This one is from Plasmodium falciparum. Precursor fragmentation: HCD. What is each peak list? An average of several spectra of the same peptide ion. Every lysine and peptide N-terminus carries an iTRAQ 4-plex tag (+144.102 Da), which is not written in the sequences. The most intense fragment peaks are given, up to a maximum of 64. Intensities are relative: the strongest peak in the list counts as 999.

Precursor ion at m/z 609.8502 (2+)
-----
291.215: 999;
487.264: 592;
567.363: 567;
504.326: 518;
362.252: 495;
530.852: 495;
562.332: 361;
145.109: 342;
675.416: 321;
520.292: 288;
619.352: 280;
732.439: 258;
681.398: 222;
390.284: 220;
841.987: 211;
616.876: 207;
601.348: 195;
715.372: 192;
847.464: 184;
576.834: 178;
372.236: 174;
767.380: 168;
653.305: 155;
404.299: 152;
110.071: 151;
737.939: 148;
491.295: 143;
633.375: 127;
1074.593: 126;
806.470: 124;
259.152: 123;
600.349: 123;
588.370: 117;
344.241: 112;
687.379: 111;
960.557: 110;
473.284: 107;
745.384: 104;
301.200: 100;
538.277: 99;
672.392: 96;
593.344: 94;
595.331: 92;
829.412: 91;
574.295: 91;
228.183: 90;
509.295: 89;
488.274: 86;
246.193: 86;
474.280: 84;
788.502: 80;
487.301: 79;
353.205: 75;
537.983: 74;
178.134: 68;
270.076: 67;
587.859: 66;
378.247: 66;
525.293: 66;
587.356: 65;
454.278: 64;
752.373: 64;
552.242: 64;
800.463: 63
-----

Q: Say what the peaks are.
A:
| m/z | ion |
|---|---|
| 291.215 | y(1)+ +K |
| 390.284 | y(2)+ +V |
| 504.326 | y(3)+ +N |
| 619.352 | y(4)+ +D |
| 732.439 | y(5)+ +I |
| 847.464 | y(6)+ +D |
| 960.557 | y(7)+ +I |
| 259.152 | b(1)+ +N |
| 372.236 | b(2)+ +I |
| 487.264 | b(3)+ +D |
| 600.349 | b(4)+ +I |
| 715.372 | b(5)+ +D |
| 829.412 | b(6)+ +N |
| 487.301 | y(3)-NH3+ |
| 601.348 | y(4)-H2O+ |
| 344.241 | a(2)+ |
| 687.379 | a(5)+ |
| 145.109 | intact tag |
| 488.274 | b(3)+ isotope |

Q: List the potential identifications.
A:
* NIDIDNVK: very high, 99%

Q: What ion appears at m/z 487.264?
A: m/z 487.264 is due to b(3)+, that is, the first 3 residues (NID), charge 1+.

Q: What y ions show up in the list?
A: y1, y2, y3, y4, y5, y6 and y7.

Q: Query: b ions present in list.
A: b1, b2, b3, b4, b5 and b6.